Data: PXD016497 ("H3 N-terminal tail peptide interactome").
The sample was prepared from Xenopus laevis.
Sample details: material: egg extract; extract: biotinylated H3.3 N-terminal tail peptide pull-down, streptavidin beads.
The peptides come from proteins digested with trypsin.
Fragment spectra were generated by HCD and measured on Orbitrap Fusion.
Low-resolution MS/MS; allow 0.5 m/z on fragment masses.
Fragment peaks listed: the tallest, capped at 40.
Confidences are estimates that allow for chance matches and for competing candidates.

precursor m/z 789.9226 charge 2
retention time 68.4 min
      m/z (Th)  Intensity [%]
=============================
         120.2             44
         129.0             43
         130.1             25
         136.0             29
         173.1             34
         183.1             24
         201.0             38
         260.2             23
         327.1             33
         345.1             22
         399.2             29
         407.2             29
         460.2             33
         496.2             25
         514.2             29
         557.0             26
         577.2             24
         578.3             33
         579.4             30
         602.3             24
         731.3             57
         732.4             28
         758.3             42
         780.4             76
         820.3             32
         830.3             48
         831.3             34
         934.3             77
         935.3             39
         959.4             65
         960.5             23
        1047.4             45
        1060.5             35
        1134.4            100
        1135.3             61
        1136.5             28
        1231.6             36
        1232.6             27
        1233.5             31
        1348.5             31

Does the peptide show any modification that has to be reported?
None to report.

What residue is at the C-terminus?
Lysine (K)

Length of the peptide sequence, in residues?
Residues: 15.

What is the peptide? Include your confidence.
1) EAFGNTEVATVTVLK (firm, 99%)

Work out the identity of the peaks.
{"y2": 260.2, "y4": 460.2, "y7": 731.3, "y8": 830.3, "y9": 959.4, "y10": 1060.5, "y12": 1231.6, "b2": 201.0, "y1-H2O": 129.0, "a2": 173.1, "y8-H2O²⁺ or y8-NH3²⁺": 407.2, "imm. F": 120.2, "y7 M+1": 732.4, "y9 M+1": 960.5, "y12 M+1": 1232.6}

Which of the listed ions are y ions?
y2, y4, y7, y8, y9, y10 and y12.